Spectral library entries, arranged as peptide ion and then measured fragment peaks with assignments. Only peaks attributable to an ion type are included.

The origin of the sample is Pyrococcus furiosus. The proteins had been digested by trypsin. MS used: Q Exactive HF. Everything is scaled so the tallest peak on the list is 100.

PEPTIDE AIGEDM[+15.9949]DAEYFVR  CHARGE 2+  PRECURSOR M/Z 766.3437
{157.134, 100} <a(2)>
{175.119, 20} <y(1)>
{185.129, 26} <b(2)>
{242.150, 12} <b(3)>
{421.255, 23} <y(3)>
{584.321, 40} <y(4)>
{713.355, 32} <y(5)>
{784.393, 34} <y(6)>
{899.419, 34} <y(7)>
{982.458, 15} <y(8)-64>
{1097.484, 38} <y(9)-64>
{1161.486, 10} <y(9)>
Assignment confidence: confident

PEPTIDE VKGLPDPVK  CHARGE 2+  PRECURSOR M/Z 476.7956
{129.102, 100} <y(1)-18>
{130.086, 14} <y(1)-17>
{147.113, 18} <y(1)>
{343.233, 42} <y(3)>
{409.208, 4} <internal PDPV>
{555.314, 17} <y(5)>
{610.361, 4} <b(6)>
{725.416, 24} <y(7)>
Assignment confidence: confident

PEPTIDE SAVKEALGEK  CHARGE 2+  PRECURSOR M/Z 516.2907
{129.102, 100} <y(1)-18>
{130.086, 18} <y(1)-17>
{131.081, 45} <a(2)>
{147.113, 21} <y(1)>
{159.077, 33} <b(2)>
{240.135, 6} <b(3)-18>
{258.144, 10} <b(3)>
{333.175, 10} <y(3)>
{387.720, 13} <y(7)^2>
{437.254, 6} <y(8)^2>
{446.261, 8} <y(4)>
{472.776, 5} <y(9)^2>
{628.324, 7} <y(6)-18>
{646.343, 39} <y(6)>
{774.435, 35} <y(7)>
{873.509, 11} <y(8)>
Assignment confidence: confident